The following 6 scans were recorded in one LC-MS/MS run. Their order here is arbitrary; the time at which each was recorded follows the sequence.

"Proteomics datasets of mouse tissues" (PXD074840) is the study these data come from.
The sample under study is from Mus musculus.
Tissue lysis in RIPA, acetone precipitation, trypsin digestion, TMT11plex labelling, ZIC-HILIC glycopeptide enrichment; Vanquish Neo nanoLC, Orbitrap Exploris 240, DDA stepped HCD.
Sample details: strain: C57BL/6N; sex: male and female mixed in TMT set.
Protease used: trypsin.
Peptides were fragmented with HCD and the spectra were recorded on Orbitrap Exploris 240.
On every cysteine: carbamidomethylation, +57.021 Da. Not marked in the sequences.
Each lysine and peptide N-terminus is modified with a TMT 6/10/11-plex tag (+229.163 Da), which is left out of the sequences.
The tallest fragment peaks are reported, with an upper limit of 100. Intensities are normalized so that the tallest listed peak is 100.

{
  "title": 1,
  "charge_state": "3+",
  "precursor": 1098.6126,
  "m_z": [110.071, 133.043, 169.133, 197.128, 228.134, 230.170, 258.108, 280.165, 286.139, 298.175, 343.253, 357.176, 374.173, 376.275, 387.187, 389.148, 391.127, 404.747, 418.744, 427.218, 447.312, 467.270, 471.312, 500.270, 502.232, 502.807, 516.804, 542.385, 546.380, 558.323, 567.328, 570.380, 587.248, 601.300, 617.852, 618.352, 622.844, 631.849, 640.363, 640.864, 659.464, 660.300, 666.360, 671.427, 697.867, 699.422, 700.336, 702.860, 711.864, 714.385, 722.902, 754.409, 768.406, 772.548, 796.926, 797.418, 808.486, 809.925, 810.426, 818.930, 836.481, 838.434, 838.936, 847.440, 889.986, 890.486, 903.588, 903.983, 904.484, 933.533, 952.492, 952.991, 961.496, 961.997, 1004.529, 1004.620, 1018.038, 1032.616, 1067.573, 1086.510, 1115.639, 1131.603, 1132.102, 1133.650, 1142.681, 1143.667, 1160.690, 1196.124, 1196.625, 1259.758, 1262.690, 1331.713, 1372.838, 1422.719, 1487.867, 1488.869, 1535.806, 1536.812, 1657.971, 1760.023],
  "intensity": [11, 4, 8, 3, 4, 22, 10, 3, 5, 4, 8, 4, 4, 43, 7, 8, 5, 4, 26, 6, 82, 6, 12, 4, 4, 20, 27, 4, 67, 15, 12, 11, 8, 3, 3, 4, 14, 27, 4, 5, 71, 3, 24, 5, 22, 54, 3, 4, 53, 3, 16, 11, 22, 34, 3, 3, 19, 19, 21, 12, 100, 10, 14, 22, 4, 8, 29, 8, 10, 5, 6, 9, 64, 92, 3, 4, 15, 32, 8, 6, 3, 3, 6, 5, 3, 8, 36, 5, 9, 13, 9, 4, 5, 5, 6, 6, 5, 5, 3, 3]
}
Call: LQVEHPVTECITGLDLVQEMILVAK, 99%
What each peak is:
- y1, 376.275
- y2, 447.312
- y3, 546.380
- y4, 659.464
- y5, 772.548
- y6, 903.588
- y8, 1160.690
- y9, 1259.758
- y10, 1372.838
- y11, 1487.867
- y13, 1657.971
- b1, 343.253
- b2, 471.312
- b3, 570.380
- b4, 699.422
- b5, 836.481
- b5++, 418.744
- b6, 933.533
- b6++, 467.270
- b7++, 516.804
- b8, 1133.650
- b8++, 567.328
- b9, 1262.690
- b9++, 631.849
- b10, 1422.719
- b10++, 711.864
- b11, 1535.806
- b11++, 768.406
- b12++, 818.930
- b13++, 847.440
- b14++, 903.983
- b15++, 961.496
- b16++, 1018.038
- b17++, 1067.573
- b18++, 1131.603
- b19++, 1196.124
- y8-H2O, 1142.681
- y8-NH3, 1143.667
- b8-H2O, 1115.639
- b8-H2O++, 558.323
- b9-H2O++, 622.844
- b10-H2O++, 702.860
- b12-H2O++, 809.925
- b13-H2O++, 838.434
- b15-H2O++, 952.492
- b15-NH3++, 952.991
- a3, 542.385
- a4, 671.427
- a5, 808.486
- internal PV-CO, 169.133
- internal PV, 197.128
- internal QV, 228.134
- internal QE, 258.108
- internal PVT-H2O, 280.165
- internal GLD, 286.139
- internal PVT, 298.175
- internal QVE, 357.176
- internal EMI, 374.173
- internal TGLD, 387.187
- internal QEM, 389.148
- internal TEC, 391.127
- internal PVTE, 427.218
- internal QEMI, 502.232
- internal PVTEC, 587.248
- internal PVTECI, 700.336
- immonium H, 110.071
- immonium C(cam), 133.043
- tag ion, 230.170
- b12-H2O++ isotope, 810.426
- b13-H2O++ isotope, 838.936
- b14++ isotope, 904.484
- b15++ isotope, 961.997
- b18++ isotope, 1132.102
- b19++ isotope, 1196.625
- y11 isotope, 1488.869
- b11 isotope, 1536.812
RT: 87.7 min

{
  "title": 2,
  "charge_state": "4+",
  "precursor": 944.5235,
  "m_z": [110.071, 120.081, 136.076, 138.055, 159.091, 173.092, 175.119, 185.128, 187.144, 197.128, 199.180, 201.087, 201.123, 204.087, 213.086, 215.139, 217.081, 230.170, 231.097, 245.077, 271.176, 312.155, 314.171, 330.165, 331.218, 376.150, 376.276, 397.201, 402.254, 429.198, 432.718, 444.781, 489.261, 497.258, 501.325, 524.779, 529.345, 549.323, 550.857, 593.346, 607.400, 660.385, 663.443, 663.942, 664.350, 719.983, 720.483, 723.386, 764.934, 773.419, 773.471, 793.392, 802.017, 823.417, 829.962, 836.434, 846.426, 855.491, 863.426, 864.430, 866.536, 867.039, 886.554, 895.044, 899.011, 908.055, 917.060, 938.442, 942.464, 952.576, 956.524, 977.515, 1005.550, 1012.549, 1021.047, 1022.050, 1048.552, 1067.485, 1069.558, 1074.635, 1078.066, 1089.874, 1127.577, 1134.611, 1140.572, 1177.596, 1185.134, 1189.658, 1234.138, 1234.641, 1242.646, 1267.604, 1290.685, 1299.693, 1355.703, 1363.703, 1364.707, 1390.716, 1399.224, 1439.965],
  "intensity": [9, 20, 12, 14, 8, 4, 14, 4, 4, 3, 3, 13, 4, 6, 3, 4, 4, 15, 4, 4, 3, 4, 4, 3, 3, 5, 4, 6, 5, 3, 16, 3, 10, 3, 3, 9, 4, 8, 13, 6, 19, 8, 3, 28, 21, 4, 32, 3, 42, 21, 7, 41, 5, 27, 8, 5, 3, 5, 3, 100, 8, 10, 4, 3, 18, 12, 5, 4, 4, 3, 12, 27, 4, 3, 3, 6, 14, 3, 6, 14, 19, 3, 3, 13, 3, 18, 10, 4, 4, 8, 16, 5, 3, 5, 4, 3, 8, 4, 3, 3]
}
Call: SVKDLVILLYETALLSSGFSLEDPQTHANR, 99%
What each peak is:
- y1, 175.119
- y4, 497.258
- y7, 823.417
- y8, 938.442
- y9, 1067.485
- y11, 1267.604
- b4++, 444.781
- b5++, 501.325
- b6++, 550.857
- b7++, 607.400
- b8++, 663.942
- b9, 1439.965
- b9++, 720.483
- b10++, 802.017
- b11++, 866.536
- b12++, 917.060
- b13++, 952.576
- b12-H2O++, 908.055
- internal SLE-H2O, 312.155
- internal SLE, 330.165
- immonium H, 110.071
- immonium F, 120.081
- immonium Y, 136.076
- tag ion, 230.170
- b11++ isotope, 867.039
RT: 97.1 min

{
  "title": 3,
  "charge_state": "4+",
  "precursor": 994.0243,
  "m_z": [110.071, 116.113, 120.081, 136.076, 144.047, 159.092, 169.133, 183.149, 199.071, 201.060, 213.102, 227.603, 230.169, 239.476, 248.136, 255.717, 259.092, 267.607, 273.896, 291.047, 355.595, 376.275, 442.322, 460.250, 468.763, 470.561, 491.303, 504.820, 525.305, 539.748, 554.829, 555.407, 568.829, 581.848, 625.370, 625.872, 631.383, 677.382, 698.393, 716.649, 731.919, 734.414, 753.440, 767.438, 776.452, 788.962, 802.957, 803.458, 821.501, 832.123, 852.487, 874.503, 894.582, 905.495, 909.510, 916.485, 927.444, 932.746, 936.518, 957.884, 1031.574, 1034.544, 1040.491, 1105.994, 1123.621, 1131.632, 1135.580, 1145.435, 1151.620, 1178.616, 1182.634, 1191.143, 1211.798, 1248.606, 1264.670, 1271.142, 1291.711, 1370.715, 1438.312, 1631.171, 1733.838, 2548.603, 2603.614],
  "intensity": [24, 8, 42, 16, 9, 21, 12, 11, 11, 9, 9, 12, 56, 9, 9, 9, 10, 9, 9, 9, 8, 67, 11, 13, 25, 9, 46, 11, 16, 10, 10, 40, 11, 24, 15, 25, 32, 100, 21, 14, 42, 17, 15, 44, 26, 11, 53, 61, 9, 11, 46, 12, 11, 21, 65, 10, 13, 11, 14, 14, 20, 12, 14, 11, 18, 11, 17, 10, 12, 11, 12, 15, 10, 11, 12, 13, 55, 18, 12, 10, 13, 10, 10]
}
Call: RHQGIDILVSNAAVNPFFGNLMDVTEEVWDK, 99%
What each peak is:
- y1, 376.275
- y2, 491.303
- y3, 677.382
- y4, 776.452
- y5, 905.495
- y6, 1034.544
- y7, 1135.580
- b5, 821.501
- b6, 936.518
- b6++, 468.763
- b7++, 525.305
- b8++, 581.848
- b9++, 631.383
- b11++, 731.919
- b12++, 767.438
- b13++, 802.957
- b14++, 852.487
- b15++, 909.510
- b17++, 1031.574
- b6-NH3++, 460.250
- internal EE, 259.092
- immonium H, 110.071
- immonium F, 120.081
- immonium W, 159.092
- tag ion, 230.169
- b13++ isotope, 803.458
RT: 90.6 min

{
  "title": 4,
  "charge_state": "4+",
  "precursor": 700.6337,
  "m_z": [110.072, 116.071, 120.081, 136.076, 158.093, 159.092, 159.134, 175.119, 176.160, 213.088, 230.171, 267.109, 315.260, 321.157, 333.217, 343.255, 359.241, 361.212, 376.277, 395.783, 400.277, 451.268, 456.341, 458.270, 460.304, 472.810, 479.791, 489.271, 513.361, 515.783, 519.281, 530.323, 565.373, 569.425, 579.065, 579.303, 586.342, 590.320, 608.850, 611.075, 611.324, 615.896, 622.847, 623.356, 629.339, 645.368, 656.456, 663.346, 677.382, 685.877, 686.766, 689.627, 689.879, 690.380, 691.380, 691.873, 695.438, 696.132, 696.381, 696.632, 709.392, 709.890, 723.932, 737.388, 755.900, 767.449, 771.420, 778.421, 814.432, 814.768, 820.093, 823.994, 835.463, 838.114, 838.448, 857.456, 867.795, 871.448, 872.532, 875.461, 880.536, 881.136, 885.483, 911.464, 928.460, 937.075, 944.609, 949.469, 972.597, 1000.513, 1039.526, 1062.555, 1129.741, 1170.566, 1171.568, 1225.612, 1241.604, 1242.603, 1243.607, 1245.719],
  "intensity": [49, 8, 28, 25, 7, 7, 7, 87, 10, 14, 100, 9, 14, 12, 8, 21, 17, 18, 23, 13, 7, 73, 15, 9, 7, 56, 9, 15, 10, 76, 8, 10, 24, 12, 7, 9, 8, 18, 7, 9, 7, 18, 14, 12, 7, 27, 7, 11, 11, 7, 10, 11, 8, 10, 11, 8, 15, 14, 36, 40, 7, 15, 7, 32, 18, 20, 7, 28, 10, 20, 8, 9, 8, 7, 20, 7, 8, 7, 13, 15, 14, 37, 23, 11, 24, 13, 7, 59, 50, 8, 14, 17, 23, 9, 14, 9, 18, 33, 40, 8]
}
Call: LGLMRDDTLHETEDVKEAIR, 99%
What each peak is:
- y1, 175.119
- y3, 359.241
- y6, 944.609
- y6++, 472.810
- y7++, 530.323
- y9++, 645.368
- y10++, 709.890
- y11++, 778.421
- y11+++, 519.281
- y13++, 885.483
- y15++, 1000.513
- b1, 343.255
- b2, 400.277
- b3, 513.361
- b6++, 458.270
- b7++, 515.783
- b9++, 622.847
- b10++, 691.380
- b11++, 755.900
- b14++, 928.460
- b16+++, 771.420
- b17+++, 814.432
- b18+++, 838.114
- y1-NH3, 158.093
- a1, 315.260
- parent-H2O++++, 696.132
- parent-NH3++++, 696.381
- immonium H, 110.072
- tag ion, 230.171
- parent-NH3++++ isotope, 696.632
- b17+++ isotope, 814.768
RT: 52.6 min

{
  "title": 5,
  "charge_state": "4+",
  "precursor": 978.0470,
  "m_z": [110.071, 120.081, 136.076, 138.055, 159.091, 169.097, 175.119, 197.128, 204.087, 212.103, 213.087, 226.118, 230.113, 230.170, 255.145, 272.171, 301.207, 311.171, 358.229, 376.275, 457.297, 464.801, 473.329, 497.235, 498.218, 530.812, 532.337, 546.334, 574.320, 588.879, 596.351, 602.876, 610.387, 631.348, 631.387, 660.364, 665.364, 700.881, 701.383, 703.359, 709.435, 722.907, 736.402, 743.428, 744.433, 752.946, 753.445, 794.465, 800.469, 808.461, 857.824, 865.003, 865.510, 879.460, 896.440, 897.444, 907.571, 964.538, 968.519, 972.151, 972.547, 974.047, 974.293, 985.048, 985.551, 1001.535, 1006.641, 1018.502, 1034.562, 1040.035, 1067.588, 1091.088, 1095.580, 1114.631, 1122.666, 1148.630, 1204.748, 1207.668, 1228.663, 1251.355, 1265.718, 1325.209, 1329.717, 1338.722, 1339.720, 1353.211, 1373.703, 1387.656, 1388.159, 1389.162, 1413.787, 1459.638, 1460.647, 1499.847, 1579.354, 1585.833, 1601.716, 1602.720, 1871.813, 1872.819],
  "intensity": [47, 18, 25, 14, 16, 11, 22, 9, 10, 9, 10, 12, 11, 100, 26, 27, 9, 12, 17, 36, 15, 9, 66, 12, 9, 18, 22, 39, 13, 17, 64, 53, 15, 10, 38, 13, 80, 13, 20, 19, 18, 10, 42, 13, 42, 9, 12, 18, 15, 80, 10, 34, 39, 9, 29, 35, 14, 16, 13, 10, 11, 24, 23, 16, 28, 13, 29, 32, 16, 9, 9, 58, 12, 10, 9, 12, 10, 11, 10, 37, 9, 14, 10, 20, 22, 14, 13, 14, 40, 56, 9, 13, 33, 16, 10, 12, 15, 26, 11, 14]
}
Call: ANVKGYLGPEQLPDCLKGCDVVVIPAGVPR, 99%
What each peak is:
- y1, 175.119
- y2, 272.171
- y6, 596.351
- y7, 709.435
- y9, 907.571
- y10, 1006.641
- y13, 1338.722
- y16++, 985.048
- y18++, 1091.088
- y23++, 1353.211
- b1, 301.207
- b5++, 464.801
- b6++, 546.334
- b7, 1204.748
- b7++, 602.876
- b8++, 631.387
- b10++, 744.433
- b11++, 808.461
- b12++, 865.003
- b17+++, 857.824
- b20+++, 968.519
- b21+++, 1001.535
- b22+++, 1034.562
- b23+++, 1067.588
- y2-NH3, 255.145
- internal PAG, 226.118
- immonium Y, 136.076
- tag ion, 230.170
- b12++ isotope, 865.510
- y16++ isotope, 985.551
- y13 isotope, 1339.720
Probably mixed in: GTWEKPGDAAPMGYDFWYQPR (3+, m/z 977.48): b3 574.320, b4 703.359, y6 896.440, b8 1329.717, y11 1459.638, y13 1601.716
RT: 62.6 min

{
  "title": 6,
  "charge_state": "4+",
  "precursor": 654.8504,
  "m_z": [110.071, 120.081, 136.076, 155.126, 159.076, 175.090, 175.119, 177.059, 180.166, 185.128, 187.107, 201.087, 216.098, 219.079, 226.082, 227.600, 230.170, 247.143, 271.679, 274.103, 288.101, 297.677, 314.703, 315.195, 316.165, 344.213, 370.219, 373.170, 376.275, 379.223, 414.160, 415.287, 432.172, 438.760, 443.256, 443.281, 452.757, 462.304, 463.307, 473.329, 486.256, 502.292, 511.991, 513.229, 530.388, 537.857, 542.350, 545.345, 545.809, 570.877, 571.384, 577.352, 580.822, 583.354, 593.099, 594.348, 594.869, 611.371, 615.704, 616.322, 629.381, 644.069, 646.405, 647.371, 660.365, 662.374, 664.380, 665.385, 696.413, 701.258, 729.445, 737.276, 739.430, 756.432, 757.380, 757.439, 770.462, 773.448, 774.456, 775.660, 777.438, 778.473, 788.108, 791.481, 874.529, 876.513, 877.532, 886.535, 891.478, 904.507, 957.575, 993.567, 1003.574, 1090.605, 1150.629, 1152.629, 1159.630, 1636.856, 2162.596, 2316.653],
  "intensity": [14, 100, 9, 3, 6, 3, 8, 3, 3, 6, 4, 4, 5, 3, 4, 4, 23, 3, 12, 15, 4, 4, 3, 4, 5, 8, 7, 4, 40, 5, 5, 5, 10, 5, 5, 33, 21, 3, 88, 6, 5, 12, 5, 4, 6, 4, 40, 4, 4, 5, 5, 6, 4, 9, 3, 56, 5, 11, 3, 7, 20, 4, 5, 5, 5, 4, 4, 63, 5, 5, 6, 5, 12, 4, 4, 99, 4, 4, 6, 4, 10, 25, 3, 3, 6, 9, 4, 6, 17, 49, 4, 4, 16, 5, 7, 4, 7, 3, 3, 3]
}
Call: NVVSQFVSSMSASADVLAMSK, 99%
What each peak is:
- y1, 376.275
- y2, 463.307
- y3, 594.348
- y3++, 297.677
- y4, 665.385
- y5, 778.473
- y6, 877.532
- y9, 1150.629
- b1, 344.213
- b2, 443.281
- b3, 542.350
- b4, 629.381
- b5, 757.439
- b6, 904.507
- b7, 1003.574
- b8, 1090.605
- y4-H2O, 647.371
- b4-H2O, 611.371
- b5-H2O, 739.430
- b9-H2O, 1159.630
- a2, 415.287
- a5, 729.445
- a6, 876.513
- internal SA, 159.076
- internal LA, 185.128
- internal VS, 187.107
- internal SQ, 216.098
- internal SM, 219.079
- internal FV, 247.143
- internal SAD, 274.103
- internal SADV, 373.170
- immonium F, 120.081
- tag ion, 230.170
RT: 87.1 min